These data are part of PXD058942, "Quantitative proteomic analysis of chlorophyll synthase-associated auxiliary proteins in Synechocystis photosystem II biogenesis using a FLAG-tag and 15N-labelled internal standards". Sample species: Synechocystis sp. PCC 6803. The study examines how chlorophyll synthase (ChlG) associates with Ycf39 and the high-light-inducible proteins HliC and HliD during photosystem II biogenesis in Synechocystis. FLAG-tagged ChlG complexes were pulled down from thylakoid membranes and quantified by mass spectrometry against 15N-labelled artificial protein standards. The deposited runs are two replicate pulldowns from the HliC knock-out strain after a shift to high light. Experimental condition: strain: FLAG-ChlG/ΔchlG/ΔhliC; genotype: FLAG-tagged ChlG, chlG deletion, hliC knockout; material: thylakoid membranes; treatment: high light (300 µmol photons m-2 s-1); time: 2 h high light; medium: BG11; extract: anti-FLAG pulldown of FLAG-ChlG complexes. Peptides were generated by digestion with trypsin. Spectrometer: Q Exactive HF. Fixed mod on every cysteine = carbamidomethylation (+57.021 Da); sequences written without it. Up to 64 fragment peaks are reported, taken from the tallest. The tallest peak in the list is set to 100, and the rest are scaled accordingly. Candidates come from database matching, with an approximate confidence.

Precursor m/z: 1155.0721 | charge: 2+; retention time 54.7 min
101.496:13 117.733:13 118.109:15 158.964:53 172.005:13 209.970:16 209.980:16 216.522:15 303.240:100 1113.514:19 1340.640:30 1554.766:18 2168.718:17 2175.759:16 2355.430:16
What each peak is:
mz,ion
1113.51,y11
1340.64,y14 +GGL
1554.77,y16 +TL
Ranked matches:
#1 ANAELQQTLGGLGTSSATSAFER - 0.60
#2 another sequence or form - 0.40
Measured neutral mass: 2308.130 Da